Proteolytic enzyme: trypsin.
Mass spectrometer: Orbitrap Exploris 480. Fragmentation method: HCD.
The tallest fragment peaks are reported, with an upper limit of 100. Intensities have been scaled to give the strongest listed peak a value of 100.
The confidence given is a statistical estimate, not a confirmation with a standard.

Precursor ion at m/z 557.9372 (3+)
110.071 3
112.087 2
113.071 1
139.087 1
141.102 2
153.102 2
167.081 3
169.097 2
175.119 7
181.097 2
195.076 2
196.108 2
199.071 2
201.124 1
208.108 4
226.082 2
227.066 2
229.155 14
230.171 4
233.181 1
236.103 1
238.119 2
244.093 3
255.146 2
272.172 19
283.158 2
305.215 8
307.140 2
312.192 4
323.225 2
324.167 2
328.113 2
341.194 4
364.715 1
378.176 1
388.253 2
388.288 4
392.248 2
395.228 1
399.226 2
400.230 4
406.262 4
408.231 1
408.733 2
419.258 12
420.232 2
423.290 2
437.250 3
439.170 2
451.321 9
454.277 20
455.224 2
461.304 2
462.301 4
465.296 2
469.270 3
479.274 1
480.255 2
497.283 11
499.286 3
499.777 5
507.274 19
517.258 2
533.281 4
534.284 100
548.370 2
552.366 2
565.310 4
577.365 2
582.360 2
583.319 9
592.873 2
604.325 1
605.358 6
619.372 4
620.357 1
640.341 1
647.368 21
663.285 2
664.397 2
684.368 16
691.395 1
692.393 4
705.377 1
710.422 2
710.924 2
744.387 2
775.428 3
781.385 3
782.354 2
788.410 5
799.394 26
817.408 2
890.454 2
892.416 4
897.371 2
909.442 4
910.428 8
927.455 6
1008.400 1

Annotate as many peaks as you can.
112.087 is immonium R-NH3, 175.119 is y1, 244.093 is internal QD, 255.146 is y2-NH3, 272.172 is y2, 305.215 is whole tag, 341.194 is y3-H3PO4, 419.258 is b1, 439.170 is y3, 454.277 is y4-H3PO4, 517.258 is b2-NH3, 534.284 is b2, 583.319 is y5-H3PO4, 619.372 is a3, 647.368 is b3, 663.285 is y5-H2O, 684.368 is y6-H3PO4, 775.428 is b4, 799.394 is y7-H3PO4, 890.454 is b5, 897.371 is y7, 927.455 is y8-H3PO4, 1008.400 is y8-NH3

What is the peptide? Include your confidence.
(tmtpro)-NDLQDTEIS(ph)PR
Est. probability: 99%

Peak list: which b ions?
b1, b2, b3, b4 and b5.

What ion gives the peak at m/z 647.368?
At m/z 647.368: b3, corresponding to the first 3 residues (NDL), charge 1+.

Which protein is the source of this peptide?
E3 ubiquitin-protein ligase RAD18 (RAD18, Q9NS91), residues 463 to 473.

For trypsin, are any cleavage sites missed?
Missed cleavages: none.